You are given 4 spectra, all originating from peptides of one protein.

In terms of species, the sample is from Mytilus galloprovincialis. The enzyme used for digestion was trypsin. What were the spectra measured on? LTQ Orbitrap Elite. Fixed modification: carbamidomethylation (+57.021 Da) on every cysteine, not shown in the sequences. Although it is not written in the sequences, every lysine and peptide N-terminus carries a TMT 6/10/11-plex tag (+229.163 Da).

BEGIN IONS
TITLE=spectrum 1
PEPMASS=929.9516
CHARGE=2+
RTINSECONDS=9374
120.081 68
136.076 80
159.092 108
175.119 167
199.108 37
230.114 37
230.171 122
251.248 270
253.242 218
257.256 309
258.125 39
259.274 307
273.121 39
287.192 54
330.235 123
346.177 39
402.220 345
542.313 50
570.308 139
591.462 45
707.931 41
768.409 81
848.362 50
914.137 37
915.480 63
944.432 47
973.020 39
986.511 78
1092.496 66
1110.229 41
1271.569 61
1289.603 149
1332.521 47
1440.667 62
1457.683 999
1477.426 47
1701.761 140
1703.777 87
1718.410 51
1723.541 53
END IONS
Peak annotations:
m/z 175.119: y1
m/z 944.432: y7
m/z 1289.603: y10
m/z 1457.683: y12
m/z 287.192: b1
m/z 402.220: b2
m/z 570.308: b4
m/z 768.409: b6
m/z 915.480: b7
m/z 986.511: b8
m/z 273.121: y2-NH3
m/z 1271.569: y10-H2O
m/z 1440.667: y12-NH3
m/z 542.313: a4
m/z 199.108: internal PT
m/z 258.125: internal AW
m/z 346.177: internal PTF
m/z 120.081: immonium F
m/z 136.076: immonium Y
m/z 159.092: immonium W
m/z 230.171: cleaved tag
First choice: GDPAPTFAWYYADR [99%]

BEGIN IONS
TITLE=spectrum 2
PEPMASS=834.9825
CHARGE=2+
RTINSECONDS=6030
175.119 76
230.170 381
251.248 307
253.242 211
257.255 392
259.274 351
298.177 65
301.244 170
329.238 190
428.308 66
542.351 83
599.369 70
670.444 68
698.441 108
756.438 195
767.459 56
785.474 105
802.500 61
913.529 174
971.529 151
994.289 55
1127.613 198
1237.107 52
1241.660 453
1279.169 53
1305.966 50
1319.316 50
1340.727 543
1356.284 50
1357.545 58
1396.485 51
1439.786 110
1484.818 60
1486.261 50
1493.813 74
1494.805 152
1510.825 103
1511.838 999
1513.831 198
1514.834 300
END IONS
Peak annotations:
m/z 175.119: y1
m/z 756.438: y7
m/z 971.529: y9
m/z 1127.613: y11
m/z 1241.660: y12
m/z 1340.727: y13
m/z 329.238: b1
m/z 428.308: b2
m/z 542.351: b3
m/z 599.369: b4
m/z 698.441: b5
m/z 785.474: b6
m/z 913.529: b7
m/z 767.459: b6-H2O
m/z 301.244: a1
m/z 670.444: a5
m/z 298.177: internal PVT
m/z 230.170: cleaved tag
First choice: VVNGVSQPVTIGNR [99%]

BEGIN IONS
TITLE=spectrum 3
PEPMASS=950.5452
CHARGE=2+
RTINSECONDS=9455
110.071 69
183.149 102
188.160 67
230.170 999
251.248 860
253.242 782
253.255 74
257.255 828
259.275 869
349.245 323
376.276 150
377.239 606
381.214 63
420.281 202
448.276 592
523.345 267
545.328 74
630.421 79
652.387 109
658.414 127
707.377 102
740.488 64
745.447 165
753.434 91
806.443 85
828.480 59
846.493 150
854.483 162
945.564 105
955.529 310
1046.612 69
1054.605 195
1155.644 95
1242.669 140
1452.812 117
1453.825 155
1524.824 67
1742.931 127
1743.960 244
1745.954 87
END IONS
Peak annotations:
m/z 376.276: y1
m/z 523.345: y2
m/z 652.387: y3
m/z 753.434: y4
m/z 854.483: y5
m/z 955.529: y6
m/z 1054.605: y7
m/z 1155.644: y8
m/z 1242.669: y9
m/z 1452.812: y11
m/z 377.239: b1
m/z 448.276: b2
m/z 545.328: b3
m/z 658.414: b4
m/z 745.447: b5
m/z 846.493: b6
m/z 945.564: b7
m/z 1046.612: b8
m/z 1524.824: b12
m/z 828.480: b6-H2O
m/z 349.245: a1
m/z 420.281: a2
m/z 630.421: a4
m/z 230.170: cleaved tag
m/z 1453.825: y11 13C
First choice: FAPISTVTTTEFK [99%]

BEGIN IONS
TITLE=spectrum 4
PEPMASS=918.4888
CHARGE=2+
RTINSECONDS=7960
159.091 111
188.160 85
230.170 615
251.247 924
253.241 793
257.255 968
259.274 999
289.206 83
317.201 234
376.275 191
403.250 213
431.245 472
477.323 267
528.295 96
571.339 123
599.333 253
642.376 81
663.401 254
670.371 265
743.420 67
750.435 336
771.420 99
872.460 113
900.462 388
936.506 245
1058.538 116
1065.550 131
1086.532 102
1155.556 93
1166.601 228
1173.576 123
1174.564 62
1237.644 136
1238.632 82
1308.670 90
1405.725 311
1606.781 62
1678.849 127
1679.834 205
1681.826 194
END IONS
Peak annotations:
m/z 376.275: y1
m/z 477.323: y2
m/z 663.401: y3
m/z 750.435: y4
m/z 936.506: y5
m/z 1065.550: y6
m/z 1166.601: y7
m/z 1237.644: y8
m/z 1308.670: y9
m/z 1405.725: y10
m/z 317.201: b1
m/z 431.245: b2
m/z 528.295: b3
m/z 599.333: b4
m/z 670.371: b5
m/z 771.420: b6
m/z 900.462: b7
m/z 1086.532: b8
m/z 1173.576: b9
m/z 1155.556: b9-H2O
m/z 289.206: a1
m/z 403.250: a2
m/z 571.339: a4
m/z 642.376: a5
m/z 743.420: a6
m/z 872.460: a7
m/z 1058.538: a8
m/z 159.091: immonium W
m/z 230.170: cleaved tag
First choice: SNPAATEWSWTK [99%]

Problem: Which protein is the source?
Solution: Hemicentin (MGAL_10B039176, A0A8B6HCL2).